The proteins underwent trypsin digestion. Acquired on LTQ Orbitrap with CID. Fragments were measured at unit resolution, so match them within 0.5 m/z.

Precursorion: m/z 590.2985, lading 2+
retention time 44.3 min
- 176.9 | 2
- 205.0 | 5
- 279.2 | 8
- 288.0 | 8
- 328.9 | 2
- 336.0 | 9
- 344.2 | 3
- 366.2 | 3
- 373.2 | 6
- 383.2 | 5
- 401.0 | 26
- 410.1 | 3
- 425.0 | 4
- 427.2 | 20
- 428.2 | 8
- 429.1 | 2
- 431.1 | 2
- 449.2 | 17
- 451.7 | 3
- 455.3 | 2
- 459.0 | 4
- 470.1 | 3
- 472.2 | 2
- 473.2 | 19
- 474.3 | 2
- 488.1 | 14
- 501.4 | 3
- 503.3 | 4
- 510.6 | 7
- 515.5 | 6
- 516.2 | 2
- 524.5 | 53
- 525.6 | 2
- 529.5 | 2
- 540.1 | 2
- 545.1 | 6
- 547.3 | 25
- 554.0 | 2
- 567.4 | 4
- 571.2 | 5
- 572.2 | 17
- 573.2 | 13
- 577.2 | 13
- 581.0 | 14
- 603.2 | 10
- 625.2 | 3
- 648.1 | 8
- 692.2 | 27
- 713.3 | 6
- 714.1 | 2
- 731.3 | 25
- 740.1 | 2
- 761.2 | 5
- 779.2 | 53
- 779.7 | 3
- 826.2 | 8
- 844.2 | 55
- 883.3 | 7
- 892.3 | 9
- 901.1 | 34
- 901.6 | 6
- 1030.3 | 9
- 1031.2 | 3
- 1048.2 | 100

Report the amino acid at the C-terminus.
Leucine or isoleucine, L/I.

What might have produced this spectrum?
TADISDQLGFL
Confidence: 99%

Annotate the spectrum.
279.2 = y2; 288.0 = b3; 336.0 = y3; 401.0 = b4; 431.1 = y4-H2O; 449.2 = y4; 470.1 = b5-H2O; 488.1 = b5; 577.2 = y5; 581.0 = precursor-H2O(2+); 603.2 = b6; 692.2 = y6; 713.3 = b7-H2O; 731.3 = b7; 761.2 = y7-H2O; 779.2 = y7; 826.2 = b8-H2O; 844.2 = b8; 883.3 = b9-H2O; 892.3 = y8; 901.1 = b9; 1030.3 = b10-H2O; 1048.2 = b10

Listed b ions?
b3, b4, b5, b6, b7, b8, b9 and b10.

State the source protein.
Chemotaxis protein methyltransferase (cheR, B0R4J5, Halobacterium salinarum), residues 151 to 161.